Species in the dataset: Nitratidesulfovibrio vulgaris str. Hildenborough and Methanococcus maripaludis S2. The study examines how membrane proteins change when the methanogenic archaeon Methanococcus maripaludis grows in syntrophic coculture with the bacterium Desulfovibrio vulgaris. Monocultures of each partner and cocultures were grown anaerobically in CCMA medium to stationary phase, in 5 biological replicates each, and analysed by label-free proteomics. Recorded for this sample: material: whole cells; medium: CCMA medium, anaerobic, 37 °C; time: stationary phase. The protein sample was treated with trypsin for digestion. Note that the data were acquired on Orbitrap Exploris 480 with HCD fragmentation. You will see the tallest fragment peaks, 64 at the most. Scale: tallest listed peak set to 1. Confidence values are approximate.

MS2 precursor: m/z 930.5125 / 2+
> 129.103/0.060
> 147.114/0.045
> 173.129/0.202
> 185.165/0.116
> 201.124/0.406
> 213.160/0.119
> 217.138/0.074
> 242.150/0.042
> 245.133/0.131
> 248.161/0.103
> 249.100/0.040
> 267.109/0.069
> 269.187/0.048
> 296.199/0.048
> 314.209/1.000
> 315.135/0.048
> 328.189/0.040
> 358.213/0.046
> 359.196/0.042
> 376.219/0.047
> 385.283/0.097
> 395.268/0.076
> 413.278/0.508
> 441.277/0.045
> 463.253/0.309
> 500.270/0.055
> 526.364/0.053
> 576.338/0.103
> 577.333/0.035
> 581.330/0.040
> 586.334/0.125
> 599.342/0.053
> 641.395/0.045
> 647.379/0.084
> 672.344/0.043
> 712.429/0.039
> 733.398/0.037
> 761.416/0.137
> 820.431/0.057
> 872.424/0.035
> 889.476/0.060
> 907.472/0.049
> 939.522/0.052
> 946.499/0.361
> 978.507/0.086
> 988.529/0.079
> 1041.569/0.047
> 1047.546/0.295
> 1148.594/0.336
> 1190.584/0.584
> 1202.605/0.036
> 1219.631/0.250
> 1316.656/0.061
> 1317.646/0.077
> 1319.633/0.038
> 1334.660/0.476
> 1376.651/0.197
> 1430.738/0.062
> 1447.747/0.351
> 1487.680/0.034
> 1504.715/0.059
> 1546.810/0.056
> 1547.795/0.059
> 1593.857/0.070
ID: SILVIDATTGQNALSQTK
P(correct): 0.99
Modifications: none
Elemental formula: C79H138N22O29
Calculated monoisotopic mass: 1859.0000 Da
Intensity explained: 71%
Protein: Signal recognition particle receptor FtsY (ftsY, Q726P7)
Order taken from the database: S1-I2
Labelled peaks:
129.10: y1-H2O
147.11: y1
173.13: a2
185.17: int(LV-CO)
201.12: b2
213.16: int(LV)
248.16: y2
296.20: b3-H2O
314.21: b3
328.19: int(VID)
358.21: y3-H2O
359.20: y3-NH3
376.22: y3
385.28: a4
395.27: b4-H2O
413.28: b4
463.25: y4
526.36: b5
576.34: y5
641.40: b6
647.38: y6
712.43: b7
761.42: y7
889.48: y8
946.50: y9
1047.55: y10
1148.59: y11
1202.61: y12-NH3
1219.63: y12
1316.66: y13-H2O
1334.66: y13
1447.75: y14
1546.81: y15
Likely interfering peptide: MLIQGEPDASSFPSGGLR, 2+, precursor 931.46. Ions: b2 245.13, y6 586.33, b6 672.34, y7 733.40, y8 820.43, y9 907.47, y10 978.51, y12 1190.58, y13 1319.63, y14 1376.65, y15 1504.72